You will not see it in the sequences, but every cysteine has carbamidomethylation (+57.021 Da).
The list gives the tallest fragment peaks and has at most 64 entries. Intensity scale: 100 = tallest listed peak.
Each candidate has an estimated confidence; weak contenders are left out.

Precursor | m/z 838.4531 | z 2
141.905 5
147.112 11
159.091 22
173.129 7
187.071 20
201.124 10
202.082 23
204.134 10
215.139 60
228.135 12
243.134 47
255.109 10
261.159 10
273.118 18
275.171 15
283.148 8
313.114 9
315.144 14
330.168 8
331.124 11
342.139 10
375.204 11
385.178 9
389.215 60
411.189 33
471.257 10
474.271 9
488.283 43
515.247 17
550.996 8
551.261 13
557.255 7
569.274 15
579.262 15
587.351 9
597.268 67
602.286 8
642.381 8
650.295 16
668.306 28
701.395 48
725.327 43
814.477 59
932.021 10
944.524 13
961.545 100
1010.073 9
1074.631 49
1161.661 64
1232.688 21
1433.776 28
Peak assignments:
147.112  y1 +K
275.171  y3 +GA
389.215  y4 +N
488.283  y5 +V
587.351  y6 +V
701.395  y7 +N
814.477  y8 +L
961.545  y9 +F
1074.631  y10 +L
1161.661  y11 +S
1232.688  y12 +A
1433.776  y14 +SN
243.134  b2 +LE
330.168  b3 +S
515.247  b5 +NA
602.286  b6 +S
201.124  y2-NH3
471.257  y5-NH3
944.524  y9-NH3
215.139  a2
202.082  internal SN
228.135  internal LN
255.109  internal SNA-H2O
261.159  internal LF
273.118  internal SNA
313.114  internal ESN-H2O
331.124  internal ESN
375.204  internal FLN
474.271  internal FLNV
Suggested sequence: LESNASLFLNVVNGAK, probability 99%
Formula: C74H122N20O24
Calculated mass: 1674.8941 Da
Error: -1.5 ppm
Share of listed intensity explained: 68%
Bonds covered: 13 of 15
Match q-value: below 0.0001
Protein: Pentafunctional AROM polypeptide (ARO1, P08566)
Position in protein: 205-220
Neutral mass: 1674.892 Da
Order taken from the database: L1-E2, G14-A15

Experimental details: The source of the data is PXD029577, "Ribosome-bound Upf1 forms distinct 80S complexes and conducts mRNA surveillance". The biological source of the sample is Saccharomyces cerevisiae. Sample details: method: Orbitrap Fusion Lumos, C-terminal FLAG tag dataset. Protein digestion was performed with trypsin.